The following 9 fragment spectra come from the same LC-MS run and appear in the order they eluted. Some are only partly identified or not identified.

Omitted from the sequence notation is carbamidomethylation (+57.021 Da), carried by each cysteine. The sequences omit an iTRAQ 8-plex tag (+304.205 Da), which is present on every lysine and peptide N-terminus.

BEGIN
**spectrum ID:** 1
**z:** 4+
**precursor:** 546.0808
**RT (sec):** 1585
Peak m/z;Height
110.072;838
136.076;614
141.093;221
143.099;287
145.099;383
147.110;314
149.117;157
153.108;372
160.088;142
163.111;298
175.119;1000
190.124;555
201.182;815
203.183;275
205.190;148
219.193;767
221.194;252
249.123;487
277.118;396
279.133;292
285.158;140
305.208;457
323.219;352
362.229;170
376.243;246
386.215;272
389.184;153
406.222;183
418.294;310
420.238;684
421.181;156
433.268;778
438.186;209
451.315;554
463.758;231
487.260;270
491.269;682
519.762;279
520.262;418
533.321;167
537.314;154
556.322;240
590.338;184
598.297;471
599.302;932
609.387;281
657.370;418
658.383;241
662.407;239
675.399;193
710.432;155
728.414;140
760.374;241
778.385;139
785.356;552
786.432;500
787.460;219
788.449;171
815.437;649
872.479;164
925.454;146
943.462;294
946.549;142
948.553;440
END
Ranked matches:
- GAPLNTPVKEDK [0.65]
Labelled peaks: b1 at 362.229, b2 at 433.268, y1 at 451.315, y6++ at 662.407

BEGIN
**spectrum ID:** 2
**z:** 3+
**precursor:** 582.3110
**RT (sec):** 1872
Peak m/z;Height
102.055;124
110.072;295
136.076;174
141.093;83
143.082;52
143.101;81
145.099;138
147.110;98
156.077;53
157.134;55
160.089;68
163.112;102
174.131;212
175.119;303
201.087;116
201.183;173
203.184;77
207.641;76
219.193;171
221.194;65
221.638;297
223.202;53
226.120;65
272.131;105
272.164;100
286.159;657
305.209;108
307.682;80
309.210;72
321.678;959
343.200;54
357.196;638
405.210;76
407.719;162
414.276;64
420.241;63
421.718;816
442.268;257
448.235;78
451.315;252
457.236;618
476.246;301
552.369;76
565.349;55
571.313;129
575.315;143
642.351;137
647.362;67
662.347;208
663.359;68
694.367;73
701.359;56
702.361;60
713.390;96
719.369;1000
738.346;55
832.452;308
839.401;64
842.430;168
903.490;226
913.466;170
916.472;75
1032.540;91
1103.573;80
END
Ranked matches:
- HEAAEALGSVATER [0.99]
Precursor mass error: +3.1 ppm
Matched intensity: 73%
Residues whose order the peaks leave open: T12-E13
Labelled peaks: immonium E at 102.055, immonium H at 110.072, internal AA at 143.082, y1 at 175.119, internal EA at 201.087, b1++ at 221.638, b2++ at 286.159, b3++ at 321.678, b4++ at 357.196, y3 at 405.210, y8-H2O++ at 407.719, a1 at 414.276, b5++ at 421.718, b1 at 442.268, b6-H2O++ at 448.235, b6++ at 457.236, y4 at 476.246, b2 at 571.313, y5 at 575.315, b3 at 642.351, y6 at 662.347, y7-H2O at 701.359, b4 at 713.390, y7 at 719.369, y8 at 832.452, b5 at 842.430, y9 at 903.490, b6 at 913.466, y10 at 1032.540, y11 at 1103.573

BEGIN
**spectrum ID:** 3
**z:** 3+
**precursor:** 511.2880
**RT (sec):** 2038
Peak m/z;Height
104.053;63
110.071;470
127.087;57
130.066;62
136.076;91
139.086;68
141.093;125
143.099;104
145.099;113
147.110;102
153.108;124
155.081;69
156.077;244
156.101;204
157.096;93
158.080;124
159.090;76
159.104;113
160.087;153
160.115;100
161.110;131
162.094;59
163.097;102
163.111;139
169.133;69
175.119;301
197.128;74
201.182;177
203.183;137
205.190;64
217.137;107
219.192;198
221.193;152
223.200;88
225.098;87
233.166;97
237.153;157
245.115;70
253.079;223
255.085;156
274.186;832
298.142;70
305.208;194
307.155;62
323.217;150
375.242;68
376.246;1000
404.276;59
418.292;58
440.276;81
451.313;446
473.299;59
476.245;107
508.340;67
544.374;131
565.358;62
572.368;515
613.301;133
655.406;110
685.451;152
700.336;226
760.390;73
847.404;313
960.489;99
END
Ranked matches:
- APVIFSHSDVR [0.99]
Precursor mass error: -2.6 ppm
Matched intensity: 45%
Residues whose order the peaks leave open: S8-D9
Labelled peaks: immonium H at 110.071, internal PV-CO at 169.133, y1 at 175.119, internal PV at 197.128, internal SH at 225.098, y2 at 274.186, y5++ at 307.155, b1 at 376.246, b2 at 473.299, y4 at 476.245, a3 at 544.374, b3 at 572.368, y5 at 613.301, b4 at 685.451, y6 at 700.336, y7 at 847.404, y8 at 960.489

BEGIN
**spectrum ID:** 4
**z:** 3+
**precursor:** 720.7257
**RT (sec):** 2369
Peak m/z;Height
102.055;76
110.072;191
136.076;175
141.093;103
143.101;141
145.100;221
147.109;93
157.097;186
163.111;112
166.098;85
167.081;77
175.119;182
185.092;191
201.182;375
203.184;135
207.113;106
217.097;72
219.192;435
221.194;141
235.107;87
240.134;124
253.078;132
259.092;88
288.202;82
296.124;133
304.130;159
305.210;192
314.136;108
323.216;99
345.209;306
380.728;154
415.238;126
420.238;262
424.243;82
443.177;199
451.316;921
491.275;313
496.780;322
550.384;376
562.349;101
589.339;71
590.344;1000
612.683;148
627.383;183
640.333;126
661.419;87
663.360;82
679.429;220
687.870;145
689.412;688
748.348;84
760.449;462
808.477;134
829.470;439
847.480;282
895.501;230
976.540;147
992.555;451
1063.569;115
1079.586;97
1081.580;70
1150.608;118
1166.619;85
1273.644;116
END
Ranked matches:
- DAVVASFSSPSEEVK [0.99]
Precursor mass error: -0.9 ppm
Matched intensity: 65%
Residues whose order the peaks leave open: none
Labelled peaks: immonium E at 102.055, internal SP-CO at 157.097, internal SP-H2O at 167.081, internal SP at 185.092, internal SF-CO at 207.113, internal SF-H2O at 217.097, internal SF at 235.107, internal EE at 259.092, internal PSE-H2O at 296.124, intact tag at 305.210, internal PSE at 314.136, b1 at 420.238, internal PSEE at 443.177, y1 at 451.316, b2 at 491.275, y6++ at 496.780, y2 at 550.384, a3 at 562.349, b3 at 590.344, y3-H2O at 661.419, y3 at 679.429, b4 at 689.412, b5 at 760.449, y4 at 808.477, b6-H2O at 829.470, b6 at 847.480, y5 at 895.501, b7-H2O at 976.540, y6 at 992.555, b8-H2O at 1063.569, y7 at 1079.586, b8 at 1081.580, b9-H2O at 1150.608, y8 at 1166.619

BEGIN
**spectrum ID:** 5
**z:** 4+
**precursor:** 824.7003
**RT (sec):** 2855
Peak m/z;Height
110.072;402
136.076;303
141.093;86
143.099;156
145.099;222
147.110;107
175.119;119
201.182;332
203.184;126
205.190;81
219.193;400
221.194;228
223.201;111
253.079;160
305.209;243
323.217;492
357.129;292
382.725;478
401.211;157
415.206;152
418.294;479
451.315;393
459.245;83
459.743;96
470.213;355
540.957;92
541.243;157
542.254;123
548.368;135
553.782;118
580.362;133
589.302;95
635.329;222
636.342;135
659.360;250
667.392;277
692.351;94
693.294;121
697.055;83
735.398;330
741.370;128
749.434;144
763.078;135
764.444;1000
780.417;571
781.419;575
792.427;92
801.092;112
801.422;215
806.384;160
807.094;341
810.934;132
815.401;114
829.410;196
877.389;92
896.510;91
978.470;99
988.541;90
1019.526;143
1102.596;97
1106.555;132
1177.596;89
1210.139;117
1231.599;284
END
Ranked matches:
- SQDGHPFKDILELDTNLPSEK [0.99]
Precursor mass error: -4.3 ppm
Matched intensity: 36%
Residues whose order the peaks leave open: S1-D3, P6-D9, I10-E12, T15-N16
Labelled peaks: immonium H at 110.072, y4++ at 382.725, b5++ at 415.206, y1 at 451.315, b9+++ at 540.957, y2 at 580.362, b3 at 635.329, b12+++ at 659.360, y3 at 667.392, b4 at 692.351, b13+++ at 697.055, b14+++ at 735.398, y4 at 764.444, b16+++ at 807.094, b9++ at 810.934, b5 at 829.410, b12++ at 988.541, b14++ at 1102.596, b16++ at 1210.139

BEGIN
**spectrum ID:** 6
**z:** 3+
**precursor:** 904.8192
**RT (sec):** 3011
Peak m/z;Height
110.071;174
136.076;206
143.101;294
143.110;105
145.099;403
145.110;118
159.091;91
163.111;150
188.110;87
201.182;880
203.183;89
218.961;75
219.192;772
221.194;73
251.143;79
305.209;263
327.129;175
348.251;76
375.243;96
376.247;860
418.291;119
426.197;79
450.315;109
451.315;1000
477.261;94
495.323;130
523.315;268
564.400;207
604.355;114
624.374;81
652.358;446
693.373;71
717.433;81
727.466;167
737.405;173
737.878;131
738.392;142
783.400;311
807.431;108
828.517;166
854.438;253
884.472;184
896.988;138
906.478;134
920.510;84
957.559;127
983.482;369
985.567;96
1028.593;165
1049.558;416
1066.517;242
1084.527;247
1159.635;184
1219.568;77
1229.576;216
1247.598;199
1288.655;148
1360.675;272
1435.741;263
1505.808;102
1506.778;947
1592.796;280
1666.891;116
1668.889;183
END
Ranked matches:
- GM[Oxidation]ALNLEPDNVGVVVFGNDK [0.90]
Precursor mass error: -2.1 ppm
Matched intensity: 15%
Residues whose order the peaks leave open: G1-N5, P8-V15, G17-D19
Labelled peaks: intact tag at 305.209, y1 at 451.315, y4 at 737.405, b5 at 807.431, y5 at 884.472, b6 at 920.510, b7 at 1049.558

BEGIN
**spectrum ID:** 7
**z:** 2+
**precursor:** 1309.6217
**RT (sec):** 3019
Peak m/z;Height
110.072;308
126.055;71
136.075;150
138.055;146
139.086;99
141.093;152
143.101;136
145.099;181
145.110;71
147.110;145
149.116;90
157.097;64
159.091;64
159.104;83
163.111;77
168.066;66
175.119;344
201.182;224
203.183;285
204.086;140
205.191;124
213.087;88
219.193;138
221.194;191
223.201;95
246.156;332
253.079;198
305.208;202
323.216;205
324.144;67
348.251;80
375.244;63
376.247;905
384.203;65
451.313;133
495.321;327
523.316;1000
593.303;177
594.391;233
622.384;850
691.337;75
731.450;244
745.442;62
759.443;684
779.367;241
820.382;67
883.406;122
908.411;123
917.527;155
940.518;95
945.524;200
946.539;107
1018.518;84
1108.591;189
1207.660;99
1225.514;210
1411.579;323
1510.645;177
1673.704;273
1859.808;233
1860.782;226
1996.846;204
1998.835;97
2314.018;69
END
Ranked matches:
- AFVHWYVGEGMEEGEFAEAR [0.99]
Precursor mass error: +2.8 ppm
Matched intensity: 64%
Residues whose order the peaks leave open: G8-E9, G10-E12, G14-E15, F16-E18
Labelled peaks: immonium H at 110.072, immonium Y at 136.075, internal VG at 157.097, immonium W at 159.091, y1 at 175.119, y2 at 246.156, internal HW at 324.144, a1 at 348.251, b1 at 376.247, internal FVH at 384.203, a2 at 495.321, b2 at 523.316, y5 at 593.303, a3 at 594.391, b3 at 622.384, a4 at 731.450, b4 at 759.443, y7 at 779.367, y8 at 908.411, a5 at 917.527, b5 at 945.524, b6 at 1108.591, b7 at 1207.660, y11 at 1225.514, y13 at 1411.579, y14 at 1510.645, y15 at 1673.704, y17 at 1996.846

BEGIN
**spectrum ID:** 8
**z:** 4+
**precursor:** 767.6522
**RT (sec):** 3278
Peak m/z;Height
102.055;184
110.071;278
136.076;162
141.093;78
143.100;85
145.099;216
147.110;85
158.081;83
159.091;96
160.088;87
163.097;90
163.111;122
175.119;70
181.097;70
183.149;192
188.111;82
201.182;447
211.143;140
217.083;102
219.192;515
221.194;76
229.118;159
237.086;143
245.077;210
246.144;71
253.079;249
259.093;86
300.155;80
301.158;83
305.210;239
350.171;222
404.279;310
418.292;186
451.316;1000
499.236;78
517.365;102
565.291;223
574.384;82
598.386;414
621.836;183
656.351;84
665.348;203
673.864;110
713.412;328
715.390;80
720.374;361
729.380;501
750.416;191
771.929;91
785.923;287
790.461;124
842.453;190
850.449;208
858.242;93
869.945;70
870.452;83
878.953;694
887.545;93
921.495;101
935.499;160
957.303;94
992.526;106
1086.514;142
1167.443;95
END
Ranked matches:
- VLSANSDHLSQIEGLLDEEDFK [0.90]
Precursor mass error: -5.7 ppm
Matched intensity: 33%
Residues whose order the peaks leave open: S3-S10, Q11-L16, D17-E18
Labelled peaks: immonium E at 102.055, immonium H at 110.071, internal IEG at 300.155, intact tag at 305.210, b1 at 404.279, y1 at 451.316, b2 at 517.365, y2 at 598.386, b10-NH3++ at 656.351, y3 at 713.412, b11-NH3++ at 720.374, y4 at 842.453, b14-NH3++ at 869.945, y12++ at 870.452, y6 at 1086.514

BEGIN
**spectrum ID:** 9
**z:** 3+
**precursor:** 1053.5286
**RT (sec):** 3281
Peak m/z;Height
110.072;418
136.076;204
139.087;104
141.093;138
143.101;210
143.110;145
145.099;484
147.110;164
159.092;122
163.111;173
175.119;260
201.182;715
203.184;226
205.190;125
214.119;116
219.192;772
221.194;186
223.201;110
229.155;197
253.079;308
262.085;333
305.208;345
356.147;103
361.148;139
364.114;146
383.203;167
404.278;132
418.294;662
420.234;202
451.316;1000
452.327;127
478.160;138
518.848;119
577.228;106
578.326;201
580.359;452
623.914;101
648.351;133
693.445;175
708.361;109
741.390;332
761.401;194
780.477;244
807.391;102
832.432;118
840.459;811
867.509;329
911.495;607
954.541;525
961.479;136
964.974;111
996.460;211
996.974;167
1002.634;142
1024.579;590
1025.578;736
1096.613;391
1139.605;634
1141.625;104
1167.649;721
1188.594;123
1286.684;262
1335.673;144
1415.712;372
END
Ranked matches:
- LCYVALDFESEM[Oxidation]NVAAASSSLEK [0.99]
Precursor mass error: -4.2 ppm
Matched intensity: 55%
Residues whose order the peaks leave open: S10-V14
Labelled peaks: immonium Y at 136.076, internal NV at 214.119, internal M[Oxidation]N at 262.085, internal SEM[Oxidation] at 364.114, b1 at 418.294, y1 at 451.316, internal SEM[Oxidation]N at 478.160, b2 at 578.326, y2 at 580.359, y3 at 693.445, b3 at 741.390, y4 at 780.477, b4 at 840.459, y5 at 867.509, b5 at 911.495, y6 at 954.541, b6 at 1024.579, y7 at 1025.578, y8 at 1096.613, b7 at 1139.605, y9 at 1167.649, b8 at 1286.684, b9 at 1415.712

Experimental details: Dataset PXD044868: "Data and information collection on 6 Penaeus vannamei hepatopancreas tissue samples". The sample was taken from Penaeus vannamei. Peptides were generated by digestion with trypsin. Data were collected on Q Exactive HF.